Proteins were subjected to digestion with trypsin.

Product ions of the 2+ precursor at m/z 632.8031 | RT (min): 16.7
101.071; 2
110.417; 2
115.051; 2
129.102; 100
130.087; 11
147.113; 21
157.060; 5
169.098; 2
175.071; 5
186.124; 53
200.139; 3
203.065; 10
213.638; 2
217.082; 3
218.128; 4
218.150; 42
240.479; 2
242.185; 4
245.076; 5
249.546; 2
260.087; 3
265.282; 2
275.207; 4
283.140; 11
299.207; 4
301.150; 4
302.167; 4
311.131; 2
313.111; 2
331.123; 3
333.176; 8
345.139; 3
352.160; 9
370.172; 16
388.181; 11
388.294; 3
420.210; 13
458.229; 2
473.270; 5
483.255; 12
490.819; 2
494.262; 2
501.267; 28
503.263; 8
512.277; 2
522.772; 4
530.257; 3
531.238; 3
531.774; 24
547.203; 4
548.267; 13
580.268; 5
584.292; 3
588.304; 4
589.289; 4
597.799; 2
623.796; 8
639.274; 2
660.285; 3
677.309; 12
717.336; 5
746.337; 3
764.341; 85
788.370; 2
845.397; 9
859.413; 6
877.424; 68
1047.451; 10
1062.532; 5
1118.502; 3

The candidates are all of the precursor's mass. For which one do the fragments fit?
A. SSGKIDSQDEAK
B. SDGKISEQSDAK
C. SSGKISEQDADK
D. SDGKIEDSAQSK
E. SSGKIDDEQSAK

It's B: SDGKISEQSDAK. Matched b and y ions by option: 9 for A, 21 for B, 6 for C, 12 for D and 10 for E.

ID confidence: 0.99
What each peak is: immonium Q = 101.07 | y1-H2O = 129.10 | y1-NH3 = 130.09 | y1 = 147.11 | a2 = 175.07 | internal GK = 186.12 | y2-H2O = 200.14 | b2 = 203.07 | internal SE = 217.08 | y2 = 218.15 | internal KI = 242.19 | b3 = 260.09 | internal GKI = 299.21 | internal DGK = 301.15 | internal QSD-H2O = 313.11 | internal QSD = 331.12 | y3 = 333.18 | internal SEQ = 345.14 | b4-H2O = 370.17 | b4 = 388.18 | y4 = 420.21 | a5 = 473.27 | b5-H2O = 483.26 | y9-H2O++ = 494.26 | b5 = 501.27 | y9++ = 503.26 | y10-H2O++ = 522.77 | y5-H2O = 530.26 | y5-NH3 = 531.24 | y10++ = 531.77 | y5 = 548.27 | b6 = 588.30 | y11++ = 589.29 | parent-H2O++ = 623.80 | y6-NH3 = 660.29 | y6 = 677.31 | b7 = 717.34 | y7-H2O = 746.34 | y7 = 764.34 | b8 = 845.40 | y8-H2O = 859.41 | y8 = 877.42 | b10 = 1047.45 | y10 = 1062.53 | b11 = 1118.50